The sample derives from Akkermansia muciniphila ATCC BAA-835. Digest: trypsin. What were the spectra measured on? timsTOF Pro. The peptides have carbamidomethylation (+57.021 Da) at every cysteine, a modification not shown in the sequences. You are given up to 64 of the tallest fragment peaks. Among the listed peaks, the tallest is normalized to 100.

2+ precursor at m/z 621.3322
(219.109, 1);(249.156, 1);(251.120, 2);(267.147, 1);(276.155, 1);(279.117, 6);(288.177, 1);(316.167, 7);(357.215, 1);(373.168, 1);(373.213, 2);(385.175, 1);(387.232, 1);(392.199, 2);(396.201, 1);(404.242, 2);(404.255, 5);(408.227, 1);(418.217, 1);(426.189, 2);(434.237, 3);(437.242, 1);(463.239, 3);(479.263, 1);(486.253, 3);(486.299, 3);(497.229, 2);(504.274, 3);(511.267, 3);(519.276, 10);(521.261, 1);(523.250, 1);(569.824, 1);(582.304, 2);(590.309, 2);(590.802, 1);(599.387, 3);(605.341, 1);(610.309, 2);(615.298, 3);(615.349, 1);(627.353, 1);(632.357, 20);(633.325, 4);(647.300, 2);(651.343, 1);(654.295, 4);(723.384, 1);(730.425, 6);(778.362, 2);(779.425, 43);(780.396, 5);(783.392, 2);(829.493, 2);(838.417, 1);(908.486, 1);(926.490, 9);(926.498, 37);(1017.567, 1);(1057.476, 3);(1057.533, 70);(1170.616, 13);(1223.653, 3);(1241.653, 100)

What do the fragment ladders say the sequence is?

Precursor neutral mass is 1240.650 Da (m/z 621.3322, charge state 2+).

y ions in order from the C-terminus, measured from water plus a proton (19.018):
y2 276.155: +257.137 = possibly E + K, or R + T
y3 404.255: +128.100 = K
y4 519.276: +115.021 = D
y5 632.357: +113.081 = L/I
y6 779.425: +147.068 = F
y7 926.498: +147.073 = F
y8 1057.533: +131.035 = M
y9 1170.616: +113.083 = L/I
Intact peptide (MH+) less the final y ion: 71.04 = A

b series | from N-terminus | start H+ (1.007):
b? 316.167: +315.160 = a gap, not read here
b? 463.239: +147.072 = F
b? 610.309: +147.070 = F
b? 723.384: +113.075 = L/I
b? 838.417: +115.033 = D
Interval from the last b ion to the full peptide (MH+ less H2O): 385.23 = a gap, not read here

The steps fix ALMFFLDK[gap 257.137], where a mass stands for residues that they leave open. Each L may be isoleucine.

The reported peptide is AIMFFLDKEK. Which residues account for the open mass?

- EK: calculated 257.138, observed 257.137
Its calculated mass is 1240.653 Da, and the precursor gives 1240.650.

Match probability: 99%
Ion assignments:
| m/z | ion |
|---|---|
| 1241.653 | precursor |
| 1057.533 | y8 |
| 779.425 | y6 |
| 926.498 | y7 |
| 632.357 | y5 |
| 1170.616 | y9 |
| 519.276 | y4 |
| 316.167 | b3 |
| 279.117 | int. MF |
| 404.255 | y3 |
| 463.239 | b4 |
| 486.253 | int. LDKE |
| 392.199 | int. IMF |
| 610.309 | b5 |
| 251.120 | int. MF-CO |
| 408.227 | int. FFL |
| 357.215 | int. LDK |
| 373.168 | int. DKE |
| 723.384 | b6 |
| 276.155 | y2 |
| 288.177 | a3 |
| 523.250 | int. FFLD |
| 838.417 | b7 |
| 908.486 | y7-H2O |